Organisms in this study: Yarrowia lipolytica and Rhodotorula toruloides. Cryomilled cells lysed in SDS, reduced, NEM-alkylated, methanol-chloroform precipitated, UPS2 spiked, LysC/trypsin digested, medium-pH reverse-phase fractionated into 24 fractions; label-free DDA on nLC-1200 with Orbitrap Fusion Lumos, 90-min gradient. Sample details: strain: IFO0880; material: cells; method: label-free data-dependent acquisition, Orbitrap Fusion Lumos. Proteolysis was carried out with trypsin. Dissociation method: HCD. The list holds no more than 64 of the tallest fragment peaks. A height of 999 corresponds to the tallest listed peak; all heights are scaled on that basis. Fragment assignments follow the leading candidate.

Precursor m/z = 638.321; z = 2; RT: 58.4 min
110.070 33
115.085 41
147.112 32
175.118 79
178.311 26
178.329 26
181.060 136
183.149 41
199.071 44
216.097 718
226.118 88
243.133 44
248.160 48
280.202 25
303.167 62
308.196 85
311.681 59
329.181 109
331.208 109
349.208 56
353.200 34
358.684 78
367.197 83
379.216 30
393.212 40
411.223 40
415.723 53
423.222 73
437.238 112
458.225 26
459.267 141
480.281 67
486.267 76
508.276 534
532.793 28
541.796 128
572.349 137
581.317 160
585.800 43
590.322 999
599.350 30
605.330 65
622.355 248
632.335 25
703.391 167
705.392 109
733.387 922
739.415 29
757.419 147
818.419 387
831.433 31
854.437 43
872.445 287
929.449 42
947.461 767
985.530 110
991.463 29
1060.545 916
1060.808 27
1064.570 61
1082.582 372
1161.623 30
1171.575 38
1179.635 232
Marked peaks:
175.118 y1
331.208 y3
459.267 y4
572.349 y5
703.391 y6
818.419 y7
947.461 y8
1060.545 y9
216.097 b2
329.181 b3
458.225 b4
929.449 y8-H2O
1171.575 y10-NH3
585.800 y10-H2O²⁺
199.071 b2-NH3
Best match: SQIEN(+0.98)MIQGVR 0.99
Modifications: deamidation on N5
Calculated monoisotopic mass: 1274.6289 Da
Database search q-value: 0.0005